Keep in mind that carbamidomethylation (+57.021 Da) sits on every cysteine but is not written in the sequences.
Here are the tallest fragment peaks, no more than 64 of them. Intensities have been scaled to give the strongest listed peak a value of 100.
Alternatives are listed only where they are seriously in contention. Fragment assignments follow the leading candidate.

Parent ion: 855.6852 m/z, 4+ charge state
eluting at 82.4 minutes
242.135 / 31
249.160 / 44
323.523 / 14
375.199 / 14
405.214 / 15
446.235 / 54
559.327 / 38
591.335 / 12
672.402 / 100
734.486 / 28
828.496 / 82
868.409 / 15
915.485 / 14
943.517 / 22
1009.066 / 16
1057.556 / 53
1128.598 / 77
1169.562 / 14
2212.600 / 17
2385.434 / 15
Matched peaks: 375.199 [y3], 446.235 [y4], 559.327 [y5], 672.402 [y6], 828.496 [y8], 943.517 [y9], 1057.556 [y10], 1128.598 [y11], 405.214 [b3], 249.160 [a2]
Proposed sequence: LYQVEYAMEAIGHAGTCLGILANDGVLLAAER with an M+1 precursor 90%
Modified residues: only the fixed ones | Explained intensity: 74% | Protein's organism: Homo sapiens | Neutral mass: 3418.712 Da (M+1 peak)

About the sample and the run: Organism of origin: Homo sapiens. Lysis, acetone precipitation, two-step trypsin digestion, high-pH fractionation into 8 fractions, nano-LC (3 h gradient, C18) on an Orbitrap mass spectrometer, MaxQuant SILAC quantification. Sample conditions: run type: fraction series; material: primary fibroblasts, quiescent; genotype: mixed 1:1: Atg5 knockout and wild type with vector; method: SILAC 13C6 Arg/Lys heavy (wild type) vs light (Atg5-/-), high-pH fractionation, Q Exactive; silac mix: heavy wild type plus vector, light Atg5-/-; fraction: fraction 2. Proteolysis was carried out with trypsin. Which fragmentation method? HCD.